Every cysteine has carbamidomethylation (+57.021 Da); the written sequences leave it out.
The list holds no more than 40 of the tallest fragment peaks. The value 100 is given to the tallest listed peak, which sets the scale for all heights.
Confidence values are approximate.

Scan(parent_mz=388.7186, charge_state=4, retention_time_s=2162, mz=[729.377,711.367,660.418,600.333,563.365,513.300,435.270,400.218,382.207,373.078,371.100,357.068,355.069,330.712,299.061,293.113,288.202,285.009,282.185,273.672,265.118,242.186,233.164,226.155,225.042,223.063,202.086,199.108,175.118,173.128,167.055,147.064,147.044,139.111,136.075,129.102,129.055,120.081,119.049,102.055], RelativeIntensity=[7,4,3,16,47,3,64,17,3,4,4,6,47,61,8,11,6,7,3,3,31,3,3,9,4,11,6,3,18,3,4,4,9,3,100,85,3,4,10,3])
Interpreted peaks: {"175.118": "y1", "288.202": "y2", "435.270": "y3", "563.365": "y4", "282.185": "y4++", "660.418": "y5", "330.712": "y5++", "293.113": "b2", "273.672": "y4-NH3++", "265.118": "a2", "226.155": "internal PK", "242.186": "internal LK", "400.218": "internal KGVD", "102.055": "imm(E)", "120.081": "imm(F)", "136.075": "imm(Y)"}
Possible sequences:
1. YESLKGVDPKFLR (99%)
Calculated mass: 1550.8457 Da
Matched intensity: 60%
Cleavages seen: 6 of 12
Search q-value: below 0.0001
Protein: Large ribosomal subunit protein eL29 (RPL29, P47914)
Residues: 29-41
Observed mass: 1550.845 Da
Stretches of unproven order: Y1-E2, S3-D8

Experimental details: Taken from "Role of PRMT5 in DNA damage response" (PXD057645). Taxonomy: Homo sapiens. Sample conditions: treatment: untreated. Protease for the digest: trypsin. The instrument in this experiment was Orbitrap Exploris 240; ions were fragmented by HCD.